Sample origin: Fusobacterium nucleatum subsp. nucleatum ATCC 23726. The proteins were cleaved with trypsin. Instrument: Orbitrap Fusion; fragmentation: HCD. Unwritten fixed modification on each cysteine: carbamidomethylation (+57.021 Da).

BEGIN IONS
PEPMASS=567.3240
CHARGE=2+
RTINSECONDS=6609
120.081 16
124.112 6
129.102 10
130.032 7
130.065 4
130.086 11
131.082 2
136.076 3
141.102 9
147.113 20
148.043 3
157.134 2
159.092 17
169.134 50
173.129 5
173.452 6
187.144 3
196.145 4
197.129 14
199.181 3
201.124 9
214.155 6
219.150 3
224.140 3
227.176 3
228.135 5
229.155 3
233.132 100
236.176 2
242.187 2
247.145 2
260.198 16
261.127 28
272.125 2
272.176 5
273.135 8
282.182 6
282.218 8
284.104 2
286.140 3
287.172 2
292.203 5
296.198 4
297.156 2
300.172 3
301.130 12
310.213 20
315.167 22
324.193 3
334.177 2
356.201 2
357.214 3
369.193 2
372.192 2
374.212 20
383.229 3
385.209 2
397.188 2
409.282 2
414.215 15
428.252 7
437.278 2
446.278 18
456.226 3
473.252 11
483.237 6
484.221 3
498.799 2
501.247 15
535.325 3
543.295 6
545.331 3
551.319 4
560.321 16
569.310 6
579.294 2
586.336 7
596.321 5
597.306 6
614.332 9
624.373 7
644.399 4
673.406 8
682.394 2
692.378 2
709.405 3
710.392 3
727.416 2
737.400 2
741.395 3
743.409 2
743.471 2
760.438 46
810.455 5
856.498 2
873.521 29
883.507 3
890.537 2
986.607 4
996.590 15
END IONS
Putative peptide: M[Oxidation]LISLNWLK - firm
Formula: C53H88N12O13S; Precursor error: +1.8 ppm; Explained intensity: 64%; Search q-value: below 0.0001; Source protein: Phenylalanine--tRNA ligase beta subunit (pheT, Q8RHB5); Taxon: Fusobacterium nucleatum; Stretches of unproven order: none
Assignments: a2 233.132; y6 760.438; y7 873.521; b2 261.127; int. SLN 315.167; b3 374.212; b3-CH4SO 310.213; y1 147.113; y3 446.278; imm W 159.092; y4 560.321; y2 260.198; int. SLNW 501.247; int. LNW 414.215; b2-CH4SO 197.129; int. NW 301.130; y1-NH3 130.086; y1-H2O 129.102; int. IS 201.124; y5 673.406; int. NW-CO 273.135; b6-CH4SO 624.373; int. ISLN 428.252; y4-NH3 543.295; int. LN 228.135; int. WL-CO 272.176; b7-CH4SO 810.455; int. IS-CO 173.129; y8 986.607; precursor-CH4SO++ 535.325; int. WL 300.172; int. LI-CO 199.181; int. LI 227.176; y7-NH3 856.498; b3-H2O 356.201; y6-NH3 743.409; y2-H2O 242.187; int. SLN-H2O 297.156